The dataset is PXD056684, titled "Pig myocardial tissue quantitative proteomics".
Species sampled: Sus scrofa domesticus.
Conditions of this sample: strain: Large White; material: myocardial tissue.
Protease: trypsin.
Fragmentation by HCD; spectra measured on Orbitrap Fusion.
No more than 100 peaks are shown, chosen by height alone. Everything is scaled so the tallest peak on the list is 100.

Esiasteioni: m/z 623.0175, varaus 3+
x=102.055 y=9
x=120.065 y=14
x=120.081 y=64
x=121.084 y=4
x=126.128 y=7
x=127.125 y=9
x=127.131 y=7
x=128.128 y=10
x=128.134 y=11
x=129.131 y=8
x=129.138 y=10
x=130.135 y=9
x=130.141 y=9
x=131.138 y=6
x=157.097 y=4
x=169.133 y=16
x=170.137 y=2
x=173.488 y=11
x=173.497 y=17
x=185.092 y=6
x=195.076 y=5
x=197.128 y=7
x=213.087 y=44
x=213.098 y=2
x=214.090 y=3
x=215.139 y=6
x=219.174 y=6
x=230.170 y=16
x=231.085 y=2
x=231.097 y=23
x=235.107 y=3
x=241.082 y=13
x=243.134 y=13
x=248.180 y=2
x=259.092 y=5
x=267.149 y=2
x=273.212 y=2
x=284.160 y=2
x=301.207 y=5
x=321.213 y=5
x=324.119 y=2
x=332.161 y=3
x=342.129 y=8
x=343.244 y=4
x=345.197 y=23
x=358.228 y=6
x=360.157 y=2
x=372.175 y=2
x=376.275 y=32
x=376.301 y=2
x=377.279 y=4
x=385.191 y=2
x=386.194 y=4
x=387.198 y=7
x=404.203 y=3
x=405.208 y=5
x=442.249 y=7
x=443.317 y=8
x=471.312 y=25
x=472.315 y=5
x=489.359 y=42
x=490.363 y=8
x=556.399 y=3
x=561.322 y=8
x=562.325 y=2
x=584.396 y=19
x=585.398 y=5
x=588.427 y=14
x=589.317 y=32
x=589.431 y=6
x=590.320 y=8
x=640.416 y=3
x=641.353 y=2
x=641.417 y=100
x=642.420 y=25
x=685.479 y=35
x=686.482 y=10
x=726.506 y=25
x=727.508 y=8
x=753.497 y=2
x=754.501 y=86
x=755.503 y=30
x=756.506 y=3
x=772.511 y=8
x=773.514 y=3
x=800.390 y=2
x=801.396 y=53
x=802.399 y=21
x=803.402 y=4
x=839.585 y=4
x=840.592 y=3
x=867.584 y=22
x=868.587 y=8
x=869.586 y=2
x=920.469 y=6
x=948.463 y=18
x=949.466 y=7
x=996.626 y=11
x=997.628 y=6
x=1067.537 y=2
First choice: [TMT6plex]-DPFPDFFSPVLK[TMT6plex]
Estimated probability: 99%
Lower-ranked matches: n/a
Chemical formula: C86[13C]8H137N15[15N]2O22
Precursor mass error: -1.4 ppm
Share of listed intensity explained: 61%
Order taken from the database: P4-D5
Annotation: y1 376.275, y2 489.359, y3 588.427, y4 685.479, y4 2+ 343.244, y5 772.511, b1 345.197, b2 442.249, b3 589.317, b5 801.396, b6 948.463, y5-H2O 754.501, a3 561.322, a6 920.469, int(SP-CO) 157.097, int(PV-CO) 169.133, int(SP) 185.092, int(PV) 197.128, int(PD) 213.087, int(FS) 235.107, int(SPV) 284.160, int(FSP) 332.161, int(FPD) 360.157, immonium F 120.081, intact tag 230.170, reporter 126.128, reporter 127.125, reporter 127.131, reporter 128.128, reporter 128.134, reporter 129.131, reporter 129.138, reporter 130.135, reporter 130.141, reporter 131.138, immonium F isotope 121.084, int(PV-CO) isotope 170.137, int(PD) isotope 214.090, y1 isotope 377.279, y2 isotope 490.363, a3 isotope 562.325, y3 isotope 589.431, b3 isotope 590.320, y4 isotope 686.482, y5-H2O isotope 755.503, y5-H2O 2nd isotope 756.506, y5 isotope 773.514, b5 isotope 802.399, b5 2nd isotope 803.402, b6 isotope 949.466